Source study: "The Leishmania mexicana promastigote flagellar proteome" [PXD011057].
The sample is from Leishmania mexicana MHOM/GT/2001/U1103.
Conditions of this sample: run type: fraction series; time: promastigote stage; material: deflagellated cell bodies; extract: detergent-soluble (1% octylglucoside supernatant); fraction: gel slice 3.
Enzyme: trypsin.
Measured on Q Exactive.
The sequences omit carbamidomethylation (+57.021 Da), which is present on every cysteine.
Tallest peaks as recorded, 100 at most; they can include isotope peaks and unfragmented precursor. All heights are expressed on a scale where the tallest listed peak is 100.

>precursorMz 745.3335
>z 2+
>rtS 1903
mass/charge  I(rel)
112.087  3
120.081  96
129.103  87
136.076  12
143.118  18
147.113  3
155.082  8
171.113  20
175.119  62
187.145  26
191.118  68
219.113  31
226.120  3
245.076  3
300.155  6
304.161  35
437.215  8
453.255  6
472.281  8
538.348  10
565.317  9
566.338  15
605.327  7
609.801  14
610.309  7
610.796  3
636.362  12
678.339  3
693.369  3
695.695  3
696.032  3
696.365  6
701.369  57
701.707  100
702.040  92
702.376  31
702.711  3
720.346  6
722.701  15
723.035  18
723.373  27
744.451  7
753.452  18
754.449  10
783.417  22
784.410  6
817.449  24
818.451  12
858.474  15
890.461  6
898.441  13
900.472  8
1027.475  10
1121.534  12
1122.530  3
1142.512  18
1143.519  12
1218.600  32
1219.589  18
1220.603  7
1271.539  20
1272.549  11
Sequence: AFEDEDFAKFDR
Estimated confidence: 0.99
PTMs: none | Calculated monoisotopic mass: 1488.6521 Da | Precursor error: +0.2 ppm | Matched intensity: 27% | Source protein: phosphoglycerate mutase (2,3-diphosphoglycerate-independent) (LMXM_36_6650, E9AUA1) | Organism: Leishmania mexicana
Fragment annotation:
* 175.119 = y1+
* 437.215 = y3+
* 783.417 = y6+
* 898.441 = y7+
* 1142.512 = y9+
* 219.113 = b2+
* 191.118 = a2+
* 112.087 = R-NH3 immonium
* 120.081 = F immonium
* 1143.519 = y9+ M+1